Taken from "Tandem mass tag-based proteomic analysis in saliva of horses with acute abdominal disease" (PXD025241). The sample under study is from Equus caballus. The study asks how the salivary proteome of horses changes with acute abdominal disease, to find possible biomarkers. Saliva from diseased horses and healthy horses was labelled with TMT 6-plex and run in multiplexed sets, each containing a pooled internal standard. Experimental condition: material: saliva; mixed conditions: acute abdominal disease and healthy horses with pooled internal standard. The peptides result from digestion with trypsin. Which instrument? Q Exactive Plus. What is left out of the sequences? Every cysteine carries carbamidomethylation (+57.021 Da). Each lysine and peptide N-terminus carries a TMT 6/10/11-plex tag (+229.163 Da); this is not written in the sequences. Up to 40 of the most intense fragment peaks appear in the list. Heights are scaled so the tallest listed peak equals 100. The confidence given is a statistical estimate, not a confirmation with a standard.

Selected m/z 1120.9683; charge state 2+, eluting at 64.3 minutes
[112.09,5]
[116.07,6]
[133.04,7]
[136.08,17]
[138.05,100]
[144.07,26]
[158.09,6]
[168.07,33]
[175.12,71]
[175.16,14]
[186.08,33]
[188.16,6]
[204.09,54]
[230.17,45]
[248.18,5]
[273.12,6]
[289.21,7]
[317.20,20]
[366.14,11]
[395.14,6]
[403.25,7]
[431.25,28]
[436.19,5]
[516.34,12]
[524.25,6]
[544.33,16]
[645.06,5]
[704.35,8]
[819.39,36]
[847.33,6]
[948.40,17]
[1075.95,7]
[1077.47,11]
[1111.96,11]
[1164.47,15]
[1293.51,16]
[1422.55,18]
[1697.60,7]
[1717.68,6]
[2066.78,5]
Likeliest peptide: SNICDEESETCYAYDR
Confidence: 99%
Molecular formula: C88[13C]4H138N23[15N]O37S2 | Monoisotopic mass: 2239.9201 Da | Mass error: +0.9 ppm | Bonds covered: 10 of 15 | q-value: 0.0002 | Precursor neutral mass: 2239.922 Da | Cleavage: one end was not made by the enzyme | Order not shown by the fragments: S8-T10, C11-Y12, A13-D15
Peak assignments: 112.09 [R-17 immonium] | 133.04 [C(cam) immonium] | 136.08 [Y immonium] | 158.09 [y1-17] | 175.12 [y1] | 230.17 [intact tag] | 273.12 [y2-17] | 289.21 [a1] | 317.20 [b1] | 395.14 [internal-CYA] | 403.25 [a2] | 431.25 [b2] | 436.19 [y3-17] | 516.34 [a3] | 524.25 [y4] | 544.33 [b3] | 704.35 [b4] | 819.39 [b5] | 847.33 [y6] | 1077.47 [b7] | 1111.96 [prec-18^2+] | 1164.47 [y9] | 1293.51 [y10] | 1422.55 [y11] | 1697.60 [y13] | 1717.68 [b12]